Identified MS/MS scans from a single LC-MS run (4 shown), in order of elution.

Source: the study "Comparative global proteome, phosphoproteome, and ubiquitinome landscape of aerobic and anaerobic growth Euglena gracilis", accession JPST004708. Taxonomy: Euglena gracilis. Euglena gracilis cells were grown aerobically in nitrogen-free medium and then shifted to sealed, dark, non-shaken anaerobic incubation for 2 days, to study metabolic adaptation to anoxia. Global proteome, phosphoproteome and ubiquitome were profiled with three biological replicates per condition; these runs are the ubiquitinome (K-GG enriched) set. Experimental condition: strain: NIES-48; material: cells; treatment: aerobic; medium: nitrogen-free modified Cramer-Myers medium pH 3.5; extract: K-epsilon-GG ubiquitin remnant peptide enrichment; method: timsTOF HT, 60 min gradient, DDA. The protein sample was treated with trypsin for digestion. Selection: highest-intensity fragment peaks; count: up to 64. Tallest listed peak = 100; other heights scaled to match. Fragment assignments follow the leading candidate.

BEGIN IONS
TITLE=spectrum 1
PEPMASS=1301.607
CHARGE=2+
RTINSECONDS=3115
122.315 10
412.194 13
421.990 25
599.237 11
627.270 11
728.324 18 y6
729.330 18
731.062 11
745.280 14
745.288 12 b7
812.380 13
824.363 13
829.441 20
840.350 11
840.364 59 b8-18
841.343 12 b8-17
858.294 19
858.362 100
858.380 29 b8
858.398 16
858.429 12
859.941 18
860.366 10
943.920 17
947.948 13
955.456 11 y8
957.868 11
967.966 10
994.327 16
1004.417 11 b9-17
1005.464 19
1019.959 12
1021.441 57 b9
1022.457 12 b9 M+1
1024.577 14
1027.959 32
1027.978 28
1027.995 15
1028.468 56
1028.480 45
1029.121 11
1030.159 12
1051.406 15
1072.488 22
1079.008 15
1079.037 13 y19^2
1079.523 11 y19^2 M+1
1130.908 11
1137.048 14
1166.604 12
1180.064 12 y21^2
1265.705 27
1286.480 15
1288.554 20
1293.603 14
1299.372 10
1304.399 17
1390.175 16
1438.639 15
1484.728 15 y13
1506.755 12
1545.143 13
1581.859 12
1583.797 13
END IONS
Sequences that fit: {"ENSDPTTIYPGFDPLNLTTDYTK": 0.90}
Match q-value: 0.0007

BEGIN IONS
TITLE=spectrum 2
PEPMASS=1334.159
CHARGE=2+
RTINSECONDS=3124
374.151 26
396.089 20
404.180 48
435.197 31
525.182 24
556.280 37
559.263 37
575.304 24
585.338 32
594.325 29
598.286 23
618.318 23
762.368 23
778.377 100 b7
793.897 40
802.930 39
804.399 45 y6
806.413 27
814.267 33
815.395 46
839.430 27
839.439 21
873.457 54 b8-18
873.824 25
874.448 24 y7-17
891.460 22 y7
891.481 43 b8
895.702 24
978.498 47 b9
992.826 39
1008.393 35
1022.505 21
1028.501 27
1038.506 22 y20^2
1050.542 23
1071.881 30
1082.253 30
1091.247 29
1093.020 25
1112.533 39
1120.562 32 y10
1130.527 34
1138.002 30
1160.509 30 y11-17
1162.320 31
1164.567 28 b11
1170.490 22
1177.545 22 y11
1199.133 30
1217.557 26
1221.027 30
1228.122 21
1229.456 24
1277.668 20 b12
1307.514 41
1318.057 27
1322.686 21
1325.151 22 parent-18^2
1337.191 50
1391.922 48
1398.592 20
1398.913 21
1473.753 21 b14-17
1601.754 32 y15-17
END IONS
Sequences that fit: {"LTYTLDAISADLNVGGDGSWTIQEK": 0.90}
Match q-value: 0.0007 | Protein: Oxygen-evolving enhancer protein 1, chloroplastic (PSBO, P46483)

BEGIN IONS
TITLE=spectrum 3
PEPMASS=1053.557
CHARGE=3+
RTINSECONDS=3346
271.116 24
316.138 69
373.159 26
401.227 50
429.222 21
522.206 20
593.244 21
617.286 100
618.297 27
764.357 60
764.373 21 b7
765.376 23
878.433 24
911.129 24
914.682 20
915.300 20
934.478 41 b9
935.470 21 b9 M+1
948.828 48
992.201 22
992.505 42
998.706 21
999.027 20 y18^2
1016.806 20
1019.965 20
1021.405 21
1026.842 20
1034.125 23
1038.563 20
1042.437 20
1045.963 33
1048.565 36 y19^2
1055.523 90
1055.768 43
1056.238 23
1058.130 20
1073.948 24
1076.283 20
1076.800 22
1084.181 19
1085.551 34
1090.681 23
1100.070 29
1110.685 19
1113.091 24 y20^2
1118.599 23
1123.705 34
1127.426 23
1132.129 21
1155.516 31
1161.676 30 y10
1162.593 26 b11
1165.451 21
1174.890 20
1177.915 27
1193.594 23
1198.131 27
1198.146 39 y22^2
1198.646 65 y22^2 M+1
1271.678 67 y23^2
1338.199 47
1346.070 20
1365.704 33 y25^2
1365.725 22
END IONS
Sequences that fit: {"LAMIGMFGLEVQNHVTAQGPVANLIEHLR": 0.90}
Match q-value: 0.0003

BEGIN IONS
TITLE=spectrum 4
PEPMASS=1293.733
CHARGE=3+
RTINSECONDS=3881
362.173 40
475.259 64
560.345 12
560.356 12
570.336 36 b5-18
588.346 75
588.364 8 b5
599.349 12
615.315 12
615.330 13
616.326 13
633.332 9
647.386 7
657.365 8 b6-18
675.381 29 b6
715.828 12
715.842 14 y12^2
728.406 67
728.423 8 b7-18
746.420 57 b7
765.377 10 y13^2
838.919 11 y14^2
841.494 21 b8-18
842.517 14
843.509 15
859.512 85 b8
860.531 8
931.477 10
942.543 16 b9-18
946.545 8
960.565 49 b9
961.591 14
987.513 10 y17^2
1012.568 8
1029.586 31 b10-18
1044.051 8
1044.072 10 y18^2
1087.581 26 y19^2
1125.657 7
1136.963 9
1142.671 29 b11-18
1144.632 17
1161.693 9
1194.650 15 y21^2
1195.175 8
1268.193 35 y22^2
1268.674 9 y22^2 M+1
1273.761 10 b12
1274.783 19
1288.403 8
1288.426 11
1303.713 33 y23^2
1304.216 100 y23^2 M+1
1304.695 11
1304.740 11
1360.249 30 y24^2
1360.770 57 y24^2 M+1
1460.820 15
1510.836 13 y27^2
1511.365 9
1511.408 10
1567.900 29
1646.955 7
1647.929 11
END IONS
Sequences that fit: {"TLFLISAITSLLAFTLSLIAIFVPWSWKDTAVGQR": 0.90}
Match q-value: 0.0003